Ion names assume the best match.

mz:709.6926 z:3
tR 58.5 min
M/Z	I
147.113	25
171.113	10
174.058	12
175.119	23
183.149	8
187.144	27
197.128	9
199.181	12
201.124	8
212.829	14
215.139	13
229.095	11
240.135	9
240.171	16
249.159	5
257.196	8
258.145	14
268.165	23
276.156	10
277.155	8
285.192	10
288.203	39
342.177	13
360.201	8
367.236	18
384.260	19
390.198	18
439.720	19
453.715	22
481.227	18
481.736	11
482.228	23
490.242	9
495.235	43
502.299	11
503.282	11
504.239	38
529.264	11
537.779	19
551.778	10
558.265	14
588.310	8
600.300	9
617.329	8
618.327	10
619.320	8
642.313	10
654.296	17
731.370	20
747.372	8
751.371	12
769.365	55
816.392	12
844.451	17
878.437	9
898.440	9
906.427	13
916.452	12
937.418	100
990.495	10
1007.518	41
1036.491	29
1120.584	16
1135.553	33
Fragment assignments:
147.113 y1 +K
276.156 y2 +E
390.198 y3 +N
503.282 y4 +L
617.329 y5 +N
731.370 y6 +N
844.451 y7 +I
1007.518 y8 +Y
1120.584 y9 +I
174.058 b1 +[Acetyl]-M
558.265 b4 +DIR
769.365 b6 +PN
906.427 b7 +H
453.715 b7++
504.239 b8++ +T
642.313 b10++ +IY
258.145 y2-H2O
600.300 y5-NH3
990.495 y8-NH3
495.235 b8-H2O++
551.778 b9-H2O++
747.372 b12-NH3++
342.177 int INN
Best match: [Acetyl]-MDIRPNHTIYINNLNEK, 0.99
Chemical formula: C92H147N27O29S; Monoisotopic mass: 2126.0579 Da; Mass error: -0.9 ppm; Cleavages seen: 13 of 16; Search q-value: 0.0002; Protein match: RRM domain-containing protein (DPMN_011641, A0A9D4S238); Position in protein: 1-17

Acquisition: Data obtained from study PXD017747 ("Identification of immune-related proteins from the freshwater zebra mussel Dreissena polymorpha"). Biological source: Dreissena polymorpha. Proteins were cut into peptides with trypsin. The mass spectrometer used for acquisition was Q Exactive HF.